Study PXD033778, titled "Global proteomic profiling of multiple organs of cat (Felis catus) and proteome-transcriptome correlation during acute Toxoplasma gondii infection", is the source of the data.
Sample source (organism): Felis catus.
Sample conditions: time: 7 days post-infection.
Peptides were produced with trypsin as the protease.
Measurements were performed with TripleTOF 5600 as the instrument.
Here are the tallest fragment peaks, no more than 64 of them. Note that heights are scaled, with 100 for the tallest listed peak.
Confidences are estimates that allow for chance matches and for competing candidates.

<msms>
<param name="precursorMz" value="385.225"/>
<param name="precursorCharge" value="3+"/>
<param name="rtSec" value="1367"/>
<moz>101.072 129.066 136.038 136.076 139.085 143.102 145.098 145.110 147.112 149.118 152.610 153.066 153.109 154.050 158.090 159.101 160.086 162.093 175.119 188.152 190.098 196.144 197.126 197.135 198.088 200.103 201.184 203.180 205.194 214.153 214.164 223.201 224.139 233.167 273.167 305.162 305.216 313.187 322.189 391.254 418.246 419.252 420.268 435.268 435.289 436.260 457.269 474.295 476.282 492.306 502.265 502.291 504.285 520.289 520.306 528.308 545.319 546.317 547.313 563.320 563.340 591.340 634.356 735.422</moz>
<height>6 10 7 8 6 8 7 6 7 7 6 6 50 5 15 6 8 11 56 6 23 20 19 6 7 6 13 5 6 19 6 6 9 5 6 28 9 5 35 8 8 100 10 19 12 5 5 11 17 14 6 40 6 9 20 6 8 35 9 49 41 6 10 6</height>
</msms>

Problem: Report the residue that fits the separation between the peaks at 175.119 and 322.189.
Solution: Subtraction gives 147.070, which matches the residue mass of phenylalanine (F) (147.068).

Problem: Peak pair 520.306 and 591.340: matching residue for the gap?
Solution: The observed gap, 71.034, agrees with the residue mass of alanine (A), 71.037.

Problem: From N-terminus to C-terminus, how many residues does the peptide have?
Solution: It has 7 residues.

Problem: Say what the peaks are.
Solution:
y1: 175.119
y2: 322.189
y3: 435.268
y4: 563.320
y5: 634.356
y6: 735.422
b1: 419.252
b2: 520.306
b3: 591.340
y1-17: 158.090
y2-17: 305.162
y3-17: 418.246
y4-18: 545.319
b2-18: 502.291
a1: 391.254
a2: 492.306
a3: 563.340
int. AQ: 200.103
int. AQI: 313.187
Q immonium: 101.072

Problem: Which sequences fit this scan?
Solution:
- [iTRAQ8plex]-NTAQIFR 0.99

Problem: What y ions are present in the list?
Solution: y1, y2, y3, y4, y5 and y6.